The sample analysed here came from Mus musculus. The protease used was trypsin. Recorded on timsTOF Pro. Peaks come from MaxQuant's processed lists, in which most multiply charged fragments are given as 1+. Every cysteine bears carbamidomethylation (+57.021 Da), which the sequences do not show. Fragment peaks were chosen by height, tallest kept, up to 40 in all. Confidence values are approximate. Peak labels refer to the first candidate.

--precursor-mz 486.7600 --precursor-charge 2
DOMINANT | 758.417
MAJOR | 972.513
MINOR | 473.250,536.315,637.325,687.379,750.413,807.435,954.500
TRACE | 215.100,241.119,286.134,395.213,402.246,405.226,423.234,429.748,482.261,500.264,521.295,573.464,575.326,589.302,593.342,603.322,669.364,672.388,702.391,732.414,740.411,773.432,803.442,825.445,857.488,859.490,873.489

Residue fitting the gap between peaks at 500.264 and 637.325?
The difference is 137.061, which corresponds to histidine (H), residue mass 137.059.

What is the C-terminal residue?
Phenylalanine, F.

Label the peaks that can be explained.
473.250 -> y(4), 687.379 -> y(5), 758.417 -> y(6), 857.488 -> y(7), 215.100 -> b(2), 500.264 -> b(4), 637.325 -> b(5), 750.413 -> b(6), 807.435 -> b(7), 482.261 -> b(4)-18, 395.213 -> b(7)-18(2+), 972.513 -> precursor, 423.234 -> int AK(+86.04)H, 536.315 -> int AK(+86.04)HL

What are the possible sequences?
DVAK(+86.04)HLGF
ID confidence: fairly confident
Next best: n/a

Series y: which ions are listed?
y4, y5, y6 and y7.

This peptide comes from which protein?
Ketohexokinase (Khk, P97328), residues 194 to 201.